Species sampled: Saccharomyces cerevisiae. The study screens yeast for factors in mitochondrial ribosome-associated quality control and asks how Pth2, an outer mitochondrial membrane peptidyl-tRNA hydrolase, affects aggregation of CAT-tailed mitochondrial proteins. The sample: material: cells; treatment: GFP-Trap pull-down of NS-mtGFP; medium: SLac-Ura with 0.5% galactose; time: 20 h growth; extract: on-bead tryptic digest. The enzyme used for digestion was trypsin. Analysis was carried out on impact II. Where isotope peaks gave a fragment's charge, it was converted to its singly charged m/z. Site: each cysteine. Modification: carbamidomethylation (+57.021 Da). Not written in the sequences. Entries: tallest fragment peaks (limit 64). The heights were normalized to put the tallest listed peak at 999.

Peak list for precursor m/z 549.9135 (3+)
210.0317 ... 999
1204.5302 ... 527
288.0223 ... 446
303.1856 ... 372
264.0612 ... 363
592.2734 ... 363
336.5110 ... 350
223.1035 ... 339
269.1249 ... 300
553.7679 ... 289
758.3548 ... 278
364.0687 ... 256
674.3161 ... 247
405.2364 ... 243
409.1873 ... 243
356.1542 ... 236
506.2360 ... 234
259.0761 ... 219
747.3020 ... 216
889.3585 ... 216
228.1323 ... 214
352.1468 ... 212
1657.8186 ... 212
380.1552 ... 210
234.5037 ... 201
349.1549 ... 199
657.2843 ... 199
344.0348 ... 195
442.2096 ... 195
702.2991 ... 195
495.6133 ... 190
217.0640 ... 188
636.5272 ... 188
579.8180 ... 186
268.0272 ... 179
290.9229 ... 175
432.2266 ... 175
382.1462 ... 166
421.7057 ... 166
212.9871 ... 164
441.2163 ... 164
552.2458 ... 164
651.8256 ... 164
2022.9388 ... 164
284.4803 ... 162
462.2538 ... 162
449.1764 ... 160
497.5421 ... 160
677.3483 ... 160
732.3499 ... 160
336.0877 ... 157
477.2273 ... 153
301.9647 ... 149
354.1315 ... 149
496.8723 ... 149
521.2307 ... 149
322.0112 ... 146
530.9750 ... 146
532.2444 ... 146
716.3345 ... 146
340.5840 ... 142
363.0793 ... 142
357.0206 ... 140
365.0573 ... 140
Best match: NITDYETHPDNSNK
Chance of being right: 90%
Lower-ranked matches: nothing close
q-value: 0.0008
Identified fragments: y4-NH3^2+ at 223.1035 | b2 at 228.1323 | y9^2+ at 521.2307 | y6-NH3 at 657.2843 | y6 at 674.3161 | y12-NH3^2+ at 702.2991 | y10 at 1204.5302